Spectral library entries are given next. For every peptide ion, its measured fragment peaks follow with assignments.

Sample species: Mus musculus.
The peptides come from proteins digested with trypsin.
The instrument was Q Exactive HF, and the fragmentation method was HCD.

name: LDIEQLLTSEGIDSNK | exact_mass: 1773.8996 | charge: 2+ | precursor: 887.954
│ MZ │ norm. int. │ ion │
│ 120.081 │ 122 │  │
│ 129.102 │ 204 │ y1-H2O+ │
│ 136.076 │ 124 │  │
│ 201.123 │ 226 │ a2+ │
│ 229.118 │ 500 │ b2+ │
│ 240.097 │ 177 │ EQ-H2O internal │
│ 243.133 │ 237 │ IE internal │
│ 258.107 │ 239 │ EQ internal │
│ 259.092 │ 516 │  │
│ 261.156 │ 148 │ y2+ │
│ 293.113 │ 126 │  │
│ 342.203 │ 332 │ b3+ │
│ 348.187 │ 388 │ y3+ │
│ 353.181 │ 184 │ IEQ-H2O internal │
│ 358.159 │ 195 │ DIE internal │
│ 371.191 │ 311 │ IEQ internal │
│ 372.122 │ 202 │  │
│ 390.130 │ 259 │  │
│ 425.242 │ 122 │  │
│ 442.276 │ 999 │  │
│ 453.233 │ 125 │ b4-H2O+ │
│ 463.214 │ 435 │ y4+ │
│ 471.249 │ 214 │  │
│ 486.217 │ 162 │ DIEQ internal │
│ 599.304 │ 360 │ b5+ │
│ 633.318 │ 427 │ y6+ │
│ 712.385 │ 269 │ b6+ │
│ 762.359 │ 208 │ y7+ │
│ 767.438 │ 452 │  │
│ 849.392 │ 561 │ y8+ │
│ 881.482 │ 287 │  │
│ 950.438 │ 983 │ y9+ │
│ 994.563 │ 204 │  │
│ 1045.516 │ 119 │ y10-H2O+ │
│ 1063.522 │ 896 │ y10+ │
│ 1123.612 │ 167 │  │
│ 1176.606 │ 463 │ y11+ │
│ 1286.675 │ 422 │  │
│ 1287.651 │ 226 │  │
│ 1304.664 │ 166 │ y12+ │
//
Probability correct: 99%

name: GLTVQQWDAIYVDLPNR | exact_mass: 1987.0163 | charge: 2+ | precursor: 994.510
│ MZ │ norm. int. │ ion │
│ 120.081 │ 947 │  │
│ 129.102 │ 563 │  │
│ 136.075 │ 999 │ imm. Y │
│ 143.118 │ 103 │ a2+ │
│ 147.112 │ 320 │  │
│ 159.092 │ 141 │ imm. W │
│ 169.097 │ 215 │  │
│ 171.112 │ 129 │ b2+ │
│ 173.128 │ 278 │ TV-CO internal │
│ 175.118 │ 154 │ y1+ │
│ 201.123 │ 138 │ TV internal │
│ 218.149 │ 324 │  │
│ 221.127 │ 243 │  │
│ 229.118 │ 142 │ DL internal │
│ 238.118 │ 127 │  │
│ 249.122 │ 141 │  │
│ 254.149 │ 464 │ b3-H2O+ │
│ 256.130 │ 238 │  │
│ 272.160 │ 334 │ b3+ │
│ 283.143 │ 361 │  │
│ 304.979 │ 349 │  │
│ 311.137 │ 106 │  │
│ 353.216 │ 259 │ b4-H2O+ │
│ 386.213 │ 348 │ y3+ │
│ 427.169 │ 129 │  │
│ 499.298 │ 670 │ y4+ │
│ 614.320 │ 103 │ y5+ │
│ 713.395 │ 102 │ y6+ │
│ 876.452 │ 399 │ y7+ │
│ 989.523 │ 127 │  │
│ 1060.563 │ 251 │ y9+ │
│ 1086.521 │ 300 │  │
│ 1124.523 │ 113 │  │
│ 1175.603 │ 287 │ y10+ │
│ 1189.559 │ 113 │  │
│ 1325.624 │ 107 │  │
│ 1361.682 │ 449 │ y11+ │
│ 1362.669 │ 240 │  │
│ 1489.731 │ 233 │ b13+ │
│ 1617.744 │ 131 │  │
//
Probability correct: 99%

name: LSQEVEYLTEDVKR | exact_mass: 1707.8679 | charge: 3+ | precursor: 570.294
│ MZ │ norm. int. │ ion │
│ 120.081 │ 152 │  │
│ 129.102 │ 244 │  │
│ 136.075 │ 594 │ imm. Y │
│ 143.118 │ 99 │  │
│ 147.112 │ 93 │  │
│ 173.128 │ 311 │ a2+ │
│ 175.118 │ 436 │ y1+ │
│ 181.060 │ 104 │  │
│ 183.112 │ 154 │ b2-H2O+ │
│ 199.070 │ 99 │  │
│ 201.123 │ 452 │ b2+ │
│ 211.106 │ 110 │ EV-H2O internal │
│ 216.097 │ 429 │ SQ internal │
│ 229.118 │ 295 │ EV internal │
│ 240.096 │ 133 │ QE-H2O internal │
│ 241.081 │ 102 │  │
│ 244.092 │ 132 │  │
│ 247.106 │ 92 │  │
│ 258.107 │ 186 │ QE internal │
│ 265.117 │ 128 │ EY-CO internal │
│ 293.111 │ 119 │ EY internal │
│ 303.213 │ 104 │ y2+ │
│ 312.155 │ 87 │ b3-NH3+ │
│ 328.113 │ 112 │  │
│ 340.149 │ 220 │ EVE-H2O internal │
│ 345.138 │ 270 │ SQE internal │
│ 357.175 │ 91 │ QEV internal │
│ 358.158 │ 105 │ EVE internal │
│ 359.119 │ 117 │  │
│ 402.281 │ 344 │ y3+ │
│ 469.191 │ 90 │  │
│ 517.306 │ 319 │ y4+ │
│ 646.349 │ 338 │ y5+ │
│ 747.396 │ 999 │ y6+ │
│ 860.480 │ 553 │ y7+ │
│ 1023.545 │ 463 │ y8+ │
│ 1134.565 │ 87 │ y9-H2O+ │
│ 1152.584 │ 401 │ y9+ │
│ 1251.653 │ 142 │ y10+ │
│ 1380.682 │ 97 │  │
//
Probability correct: 99%

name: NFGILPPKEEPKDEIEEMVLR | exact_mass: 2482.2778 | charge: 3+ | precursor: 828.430
│ MZ │ norm. int. │ ion │
│ 120.081 │ 209 │ imm. F │
│ 129.102 │ 115 │  │
│ 130.065 │ 70 │  │
│ 136.076 │ 69 │  │
│ 175.087 │ 54 │  │
│ 175.118 │ 122 │ y1+ │
│ 183.149 │ 73 │ LP-CO internal │
│ 211.144 │ 56 │ LP internal │
│ 217.098 │ 80 │  │
│ 226.154 │ 83 │ PK internal │
│ 234.123 │ 381 │ a2+ │
│ 245.093 │ 72 │ b2-NH3+ │
│ 262.118 │ 571 │ b2+ │
│ 298.138 │ 46 │  │
│ 302.113 │ 53 │ b3-NH3+ │
│ 318.181 │ 50 │ FGI internal │
│ 319.139 │ 598 │ b3+ │
│ 323.207 │ 91 │ PPK internal │
│ 387.199 │ 57 │  │
│ 404.227 │ 86 │ a4+ │
│ 415.193 │ 58 │ b4-NH3+ │
│ 432.223 │ 162 │ b4+ │
│ 518.314 │ 53 │ y4+ │
│ 581.291 │ 144 │ PPKEE internal │
│ 647.344 │ 116 │  │
│ 776.395 │ 84 │ y6+ │
│ 889.479 │ 66 │ y7+ │
│ 921.465 │ 200 │ y15++ │
│ 960.993 │ 49 │ y16-H2O++ │
│ 961.497 │ 68 │ y16-H2O++ M+1 │
│ 969.994 │ 999 │ y16++ │
│ 1018.522 │ 111 │ y8+ │
│ 1026.532 │ 128 │ y17++ │
│ 1076.540 │ 46 │  │
│ 1111.591 │ 127 │ y19++ │
│ 1133.545 │ 98 │ y9+ │
│ 1286.663 │ 57 │  │
│ 1358.695 │ 183 │ y11+ │
│ 1487.742 │ 55 │ y12+ │
│ 1841.929 │ 68 │ y15+ │
//
Probability correct: 99%